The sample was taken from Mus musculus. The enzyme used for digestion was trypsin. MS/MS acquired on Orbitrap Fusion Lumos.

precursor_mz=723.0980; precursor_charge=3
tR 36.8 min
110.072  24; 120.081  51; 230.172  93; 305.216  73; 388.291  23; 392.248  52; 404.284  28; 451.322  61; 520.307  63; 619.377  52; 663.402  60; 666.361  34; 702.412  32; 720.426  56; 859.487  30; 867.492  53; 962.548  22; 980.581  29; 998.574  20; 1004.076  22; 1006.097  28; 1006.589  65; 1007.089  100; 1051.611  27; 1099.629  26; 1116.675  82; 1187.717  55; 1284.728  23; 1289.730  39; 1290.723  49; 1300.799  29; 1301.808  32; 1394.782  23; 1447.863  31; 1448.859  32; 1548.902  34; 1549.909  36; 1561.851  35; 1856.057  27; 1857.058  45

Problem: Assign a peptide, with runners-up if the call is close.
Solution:
1) [+304.2071]-SQVTFLAPVTRPDK[+304.2071] (99%)

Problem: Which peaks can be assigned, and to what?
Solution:
Imm-F 120.081
tag ion 305.216
b1 392.248
y1 451.322
b2 520.307
b3 619.377
y3 663.402
internal PVTRPD 666.361
b4-18 702.412
b4 720.426
b5 867.492
b6 980.581
b7 1051.611
y7 1116.675
y8 1187.717
y9 1300.799
y9 13C 1301.808
y10 1447.863
y10 13C 1448.859
y11 1548.902
y11 13C 1549.909